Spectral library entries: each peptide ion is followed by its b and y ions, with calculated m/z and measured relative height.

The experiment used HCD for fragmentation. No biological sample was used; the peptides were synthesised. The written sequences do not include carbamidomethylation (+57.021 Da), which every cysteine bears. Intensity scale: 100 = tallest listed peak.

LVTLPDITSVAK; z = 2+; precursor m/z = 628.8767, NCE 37
147.113[15] y1,
213.160[100] b2,
218.150[22] y2,
314.207[65] b3,
317.218[12] y3,
404.250[24] y4,
415.735[32] y8^2,
427.292[1] b4,
472.277[2] y9^2,
505.298[29] y5,
618.382[22] y6,
733.409[13] y7,
830.462[92] y8,
943.546[6] y9,
1044.594[18] y10,
1143.662[2] y11

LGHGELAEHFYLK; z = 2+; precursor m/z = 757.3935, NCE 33
147.113[33] y1,
171.113[2] b2,
260.197[40] y2,
308.172[68] b3,
365.193[18] b4,
423.260[42] y3,
472.733[85] b9^2,
494.236[31] b5,
546.267[66] b10^2,
570.329[30] y4,
603.811[5] y10^2,
607.320[18] b6,
627.799[43] b11^2,
672.341[100] y11^2,
678.357[13] b7,
684.341[10] b12^2,
700.852[28] y12^2,
707.388[24] y5,
807.400[27] b8,
836.430[12] y6,
907.467[24] y7,
944.458[20] b9,
1020.551[22] y8,
1091.527[11] b10,
1149.594[14] y9,
1206.615[61] y10,
1254.590[11] b11,
1343.674[1] y11,
1367.674[3] b12

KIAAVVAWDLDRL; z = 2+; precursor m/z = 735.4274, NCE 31
242.186[16] b2,
288.203[21] y2,
313.223[13] b3,
384.261[12] b4,
403.230[4] y3,
483.329[29] b5,
516.314[22] y4,
582.397[18] b6,
631.341[15] y5,
653.434[10] b7,
669.880[4] b12^2,
817.420[28] y6,
839.514[4] b8,
888.457[59] y7,
954.541[3] b9,
987.526[84] y8,
1086.594[41] y9,
1157.631[27] y10,
1228.668[100] y11,
1341.753[25] y12

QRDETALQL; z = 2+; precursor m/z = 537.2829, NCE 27
132.102[7] y1,
260.160[21] y2,
285.167[1] b2,
315.646[2] b5^2,
351.164[15] b6^2,
373.245[3] y3,
407.706[16] b7^2,
471.736[9] b8^2,
529.237[4] b4,
630.284[10] b5,
701.321[100] b6,
814.405[89] b7,
942.464[18] b8

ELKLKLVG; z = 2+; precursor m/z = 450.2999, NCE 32
175.108[100] y2,
243.134[12] b2,
288.192[9] y3,
329.237[20] y6^2,
371.229[8] b3,
385.779[18] y7^2,
412.784[7] b7^2,
416.287[39] y4,
484.313[28] b4,
529.371[40] y5,
612.408[11] b5,
657.466[55] y6,
725.492[21] b6,
770.550[3] y7

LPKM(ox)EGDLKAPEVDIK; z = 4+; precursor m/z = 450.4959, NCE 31
147.113[50] y1,
211.144[4] b2,
260.197[100] y2,
350.697[22] y6^2,
375.224[10] y3,
386.216[5] y7^2,
394.186[3] b7^2,
399.550[2] b11^3,
450.263[24] y8^2,
474.292[11] y4,
506.806[18] y9^2,
514.776[1] b9^2,
530.280[7] y14^3,
550.294[3] b10^2,
562.631[46] y15^3,
564.319[2] y10^2,
592.830[4] y11^2,
603.335[6] y5,
657.351[4] y12^2,
663.342[7] b12^2,
700.388[42] y6,
712.876[2] b13^2,
730.869[8] y13^2,
770.390[2] b14^2,
771.425[24] y7,
794.916[4] y14^2,
899.520[2] y8

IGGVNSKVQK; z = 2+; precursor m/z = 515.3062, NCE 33
147.113[23] y1,
171.113[24] b2,
228.134[40] b3,
275.171[12] y2,
327.203[6] b4,
352.208[12] y6^2,
374.240[15] y3,
401.743[8] y7^2,
430.253[35] y8^2,
441.246[3] b5,
442.253[1] b9^2,
458.764[98] y9^2,
502.335[11] y4,
589.367[26] y5,
656.373[6] b7,
703.410[77] y6,
755.441[10] b8,
802.478[9] y7,
859.500[28] y8,
883.500[8] b9,
916.521[100] y9

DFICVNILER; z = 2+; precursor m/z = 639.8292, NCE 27
175.119[7] y1,
263.103[56] b2,
304.162[7] y2,
376.187[15] b3,
417.246[11] y3,
452.239[10] y7^2,
508.781[16] y8^2,
530.330[5] y4,
536.217[6] b4,
635.286[3] b5,
644.373[35] y5,
743.441[38] y6,
862.413[2] b7,
903.472[100] y7,
1016.556[25] y8

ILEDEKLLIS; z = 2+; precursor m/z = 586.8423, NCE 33
106.050[14] y1,
219.134[19] y2,
227.175[73] b2,
356.218[5] b3,
471.245[14] b4,
573.397[10] y5,
600.288[14] b5,
702.440[9] y6,
728.383[87] b6,
817.467[22] y7,
841.467[100] b7,
946.509[50] y8,
954.551[56] b8,
1059.593[19] y9

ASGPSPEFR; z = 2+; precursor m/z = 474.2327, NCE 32
159.076[12] b2,
175.119[7] y1,
274.645[28] y4^2,
318.161[5] y5^2,
322.187[28] y2,
366.687[50] y6^2,
395.198[8] y7^2,
438.714[1] y8^2,
451.230[7] y3,
548.283[100] y4,
635.315[45] y5,
732.367[23] y6,
789.389[30] y7,
876.421[5] y8

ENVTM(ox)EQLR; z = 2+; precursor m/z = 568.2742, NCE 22
175.119[29] y1,
244.093[50] b2,
288.203[23] y2,
343.161[24] b3,
346.673[3] y5^2,
397.197[56] y6^2,
416.262[23] y3,
444.209[5] b4,
446.731[30] y7^2,
503.753[7] y8^2,
545.304[59] y4,
591.244[3] b5,
692.340[47] y5,
720.287[2] b6,
793.387[100] y6,
848.345[2] b7,
892.456[23] y7,
961.430[2] b8